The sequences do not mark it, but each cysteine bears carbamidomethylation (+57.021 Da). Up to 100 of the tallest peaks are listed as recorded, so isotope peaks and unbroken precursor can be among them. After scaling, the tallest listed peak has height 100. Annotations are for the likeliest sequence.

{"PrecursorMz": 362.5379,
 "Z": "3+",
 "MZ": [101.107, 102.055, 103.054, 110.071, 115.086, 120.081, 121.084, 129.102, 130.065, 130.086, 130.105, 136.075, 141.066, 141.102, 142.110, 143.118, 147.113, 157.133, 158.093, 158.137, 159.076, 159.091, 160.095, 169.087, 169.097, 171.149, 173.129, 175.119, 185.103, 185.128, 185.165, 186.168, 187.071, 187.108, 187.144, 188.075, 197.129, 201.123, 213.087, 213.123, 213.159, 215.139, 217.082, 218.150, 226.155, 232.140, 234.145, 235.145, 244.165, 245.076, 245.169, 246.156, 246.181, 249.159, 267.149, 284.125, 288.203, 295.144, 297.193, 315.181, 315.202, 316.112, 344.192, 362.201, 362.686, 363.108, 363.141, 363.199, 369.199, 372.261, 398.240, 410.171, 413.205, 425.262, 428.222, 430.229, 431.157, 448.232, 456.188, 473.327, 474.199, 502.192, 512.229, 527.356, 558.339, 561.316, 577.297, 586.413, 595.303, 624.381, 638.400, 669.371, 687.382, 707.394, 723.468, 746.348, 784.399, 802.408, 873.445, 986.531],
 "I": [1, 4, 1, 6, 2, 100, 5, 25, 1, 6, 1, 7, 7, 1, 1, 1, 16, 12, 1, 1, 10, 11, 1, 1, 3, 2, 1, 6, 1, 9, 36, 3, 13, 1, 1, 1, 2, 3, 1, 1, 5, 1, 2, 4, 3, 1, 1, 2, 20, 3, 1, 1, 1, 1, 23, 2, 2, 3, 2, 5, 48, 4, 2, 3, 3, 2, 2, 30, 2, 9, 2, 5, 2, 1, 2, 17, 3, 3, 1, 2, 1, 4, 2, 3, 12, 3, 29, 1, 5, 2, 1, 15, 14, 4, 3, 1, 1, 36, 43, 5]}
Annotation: [(147.113, "y1"), (244.165, "y2"), (372.261, "y3"), (558.339, "y4"), (687.382, "y5"), (344.192, "y5^2+"), (802.408, "y6"), (873.445, "y7"), (986.531, "y8"), (213.159, "b2"), (129.102, "y1-H2O"), (130.086, "y1-NH3"), (226.155, "y2-H2O"), (669.371, "y5-H2O"), (784.399, "y6-H2O"), (428.222, "y7-H2O^2+"), (185.165, "a2"), (316.112, "internal-ADE"), (431.157, "internal-DEW"), (502.192, "internal-ADEW"), (101.107, "imm. K"), (102.055, "imm. E"), (159.091, "imm. W"), (130.105, "y1-H2O 13C"), (160.095, "imm. W 13C"), (186.168, "a2 13C"), (245.169, "y2 13C")]
Proposed peptide: VIADEWKPK
Certainty: high
Elemental formula: C51H80N12O14 | Theoretical neutral mass: 1084.5917 Da | Matched intensity: 39% | Bonds covered: 8 of 8 | Precursor neutral mass: 1084.592 Da | Residues the ladder does not order: none

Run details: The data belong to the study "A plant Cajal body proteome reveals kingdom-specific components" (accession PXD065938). Sample organism: Nicotiana benthamiana. The sample: material: leaf nuclear fractions and isolated Cajal bodies; extract: fluorescence-activated sorted nuclei and particles, crosslink reversed; method: label-free, Orbitrap Exploris 480, top20 HCD; pooled peak list. Proteins were cut into peptides with trypsin. The peak lists were processed by MaxQuant, which moves fragments of known charge to their 1+ m/z.